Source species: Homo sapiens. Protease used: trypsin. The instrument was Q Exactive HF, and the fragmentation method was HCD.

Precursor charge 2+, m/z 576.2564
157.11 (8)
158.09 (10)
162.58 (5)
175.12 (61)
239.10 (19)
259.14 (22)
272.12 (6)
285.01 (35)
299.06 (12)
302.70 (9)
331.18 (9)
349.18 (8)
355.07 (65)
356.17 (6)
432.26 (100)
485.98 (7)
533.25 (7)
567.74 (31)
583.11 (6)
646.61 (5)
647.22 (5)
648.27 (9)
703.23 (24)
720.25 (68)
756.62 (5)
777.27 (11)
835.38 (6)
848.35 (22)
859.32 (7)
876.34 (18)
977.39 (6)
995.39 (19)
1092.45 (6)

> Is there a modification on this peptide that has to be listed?
Yes, it is modified: carbamidomethylation on C2 and carbamidomethylation on C3.

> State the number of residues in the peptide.
Peptide length = 9 residues.

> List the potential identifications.
RC(+57.02)C(+57.02)QDGVTR, very high, 99%

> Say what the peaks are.
y1-H2O 157.11
y1-NH3 158.09
y1 175.12
y2-NH3 259.14
y4 432.26
precursor-NH3 2+ 567.74
b5-NH3 703.23
b5 720.25
b6 777.27
y7 835.38
a7 848.35
b7-NH3 859.32
b7 876.34
b8 977.39
y8 995.39

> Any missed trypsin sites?
Number missed: 1, directly after R1.

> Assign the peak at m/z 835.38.
Peak at m/z 835.38, assigned y7: the last 7 residues (CQDGVTR), charge 1+.

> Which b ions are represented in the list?
b5, b6, b7 and b8.